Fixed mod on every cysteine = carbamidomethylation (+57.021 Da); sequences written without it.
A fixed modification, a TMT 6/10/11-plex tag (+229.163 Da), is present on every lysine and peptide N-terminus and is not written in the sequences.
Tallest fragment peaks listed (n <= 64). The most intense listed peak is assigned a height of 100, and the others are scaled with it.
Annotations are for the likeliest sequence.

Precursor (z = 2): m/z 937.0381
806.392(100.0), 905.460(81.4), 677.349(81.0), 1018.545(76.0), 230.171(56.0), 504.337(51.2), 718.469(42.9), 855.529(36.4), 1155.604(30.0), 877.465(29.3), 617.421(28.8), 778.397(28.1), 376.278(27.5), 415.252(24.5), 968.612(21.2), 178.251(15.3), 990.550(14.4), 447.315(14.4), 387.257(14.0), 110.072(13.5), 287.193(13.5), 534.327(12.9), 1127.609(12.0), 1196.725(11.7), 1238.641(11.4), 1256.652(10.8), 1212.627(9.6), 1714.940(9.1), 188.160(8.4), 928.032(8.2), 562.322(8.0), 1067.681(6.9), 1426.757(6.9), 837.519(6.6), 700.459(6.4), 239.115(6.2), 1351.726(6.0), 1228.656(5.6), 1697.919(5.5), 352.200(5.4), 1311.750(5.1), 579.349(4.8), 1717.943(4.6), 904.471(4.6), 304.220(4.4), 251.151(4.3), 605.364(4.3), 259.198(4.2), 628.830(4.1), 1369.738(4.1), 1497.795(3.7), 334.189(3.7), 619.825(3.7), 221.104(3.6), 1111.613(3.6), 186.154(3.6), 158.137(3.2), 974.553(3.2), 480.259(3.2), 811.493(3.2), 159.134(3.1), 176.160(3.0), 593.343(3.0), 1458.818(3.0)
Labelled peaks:
| m/z | ion |
|---|---|
| 376.278 | y1 |
| 447.315 | y2 |
| 504.337 | y3 |
| 617.421 | y4 |
| 718.469 | y5 |
| 855.529 | y6 |
| 968.612 | y7 |
| 1067.681 | y8 |
| 1196.725 | y9 |
| 1311.750 | y10 |
| 1458.818 | y11 |
| 287.193 | b1 |
| 415.252 | b2 |
| 562.322 | b3 |
| 677.349 | b4 |
| 806.392 | b5 |
| 905.460 | b6 |
| 1018.545 | b7 |
| 1155.604 | b8 |
| 1256.652 | b9 |
| 628.830 | b9²⁺ |
| 1369.738 | b10 |
| 1426.757 | b11 |
| 1497.795 | b12 |
| 700.459 | y5-H2O |
| 837.519 | y6-H2O |
| 1238.641 | b9-H2O |
| 619.825 | b9-H2O²⁺ |
| 1351.726 | b10-H2O |
| 259.198 | a1 |
| 387.257 | a2 |
| 534.327 | a3 |
| 778.397 | a5 |
| 877.465 | a6 |
| 990.550 | a7 |
| 1127.609 | a8 |
| 1228.656 | a9 |
| 928.032 | precursor-H2O²⁺ |
| 221.104 | int. HT-H2O |
| 239.115 | int. HT |
| 251.151 | int. LH |
| 334.189 | int. LHT-H2O |
| 352.200 | int. LHT |
| 110.072 | H immonium |
| 230.171 | cleaved tag |
Assignment: GQFDEVLHTIGAK 99%
Modified residues: only the fixed ones
Mass error: +5.6 ppm
Precursor neutral mass: 1872.062 Da
Order not shown by the fragments: none

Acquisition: This one is from Desulfitobacterium hafniense DCB-2. Conditions of this sample: strain: DCB-2; material: cells; extract: OFF-Gel peptide fraction; fraction: 05. Proteins were cut into peptides with trypsin. The instrument was Orbitrap Fusion Lumos, and the fragmentation method was HCD.